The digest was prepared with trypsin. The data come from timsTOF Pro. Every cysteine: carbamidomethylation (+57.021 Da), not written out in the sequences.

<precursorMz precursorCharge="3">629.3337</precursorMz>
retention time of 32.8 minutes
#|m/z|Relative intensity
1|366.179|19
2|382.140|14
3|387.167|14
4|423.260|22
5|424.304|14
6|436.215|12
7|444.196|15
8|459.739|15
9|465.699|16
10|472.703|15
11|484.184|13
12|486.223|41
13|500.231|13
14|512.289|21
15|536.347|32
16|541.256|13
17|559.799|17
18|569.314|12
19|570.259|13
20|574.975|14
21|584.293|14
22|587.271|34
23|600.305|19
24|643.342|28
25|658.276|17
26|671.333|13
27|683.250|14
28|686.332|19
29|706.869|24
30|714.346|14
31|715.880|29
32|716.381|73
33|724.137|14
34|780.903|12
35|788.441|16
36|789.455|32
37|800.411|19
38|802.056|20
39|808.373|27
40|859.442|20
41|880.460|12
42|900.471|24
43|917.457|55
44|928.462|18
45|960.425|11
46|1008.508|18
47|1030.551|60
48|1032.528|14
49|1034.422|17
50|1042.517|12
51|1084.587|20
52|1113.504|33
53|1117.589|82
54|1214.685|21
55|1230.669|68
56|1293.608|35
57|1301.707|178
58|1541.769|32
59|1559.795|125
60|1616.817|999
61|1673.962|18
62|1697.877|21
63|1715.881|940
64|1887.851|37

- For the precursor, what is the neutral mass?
  A neutral mass of 1884.979 Da follows from (m/z − 1.00728) × 3.

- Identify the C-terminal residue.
  Lysine, symbol K.

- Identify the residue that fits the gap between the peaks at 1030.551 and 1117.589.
  The observed gap, 87.038, agrees with the residue mass of serine (S), 87.032.

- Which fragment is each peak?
  423.260 is y(3) +YLK | 536.347 is y(4) +L | 788.441 is y(6) +DH | 1030.551 is y(8) +LE | 1117.589 is y(9) +S | 1230.669 is y(10) +L | 1301.707 is y(11) +A | 715.880 is y(12)++ +E | 1559.795 is y(13) +E | 1616.817 is y(14) +G | 1715.881 is y(15) +V | 706.869 is y(12)-H2O++ | 1541.769 is y(13)-H2O | 1697.877 is y(15)-H2O | 366.179 is internal DHL

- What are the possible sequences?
  AVVGEEALSLEDHLYLK
Assignment confidence: 99%

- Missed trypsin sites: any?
  The peptide contains none.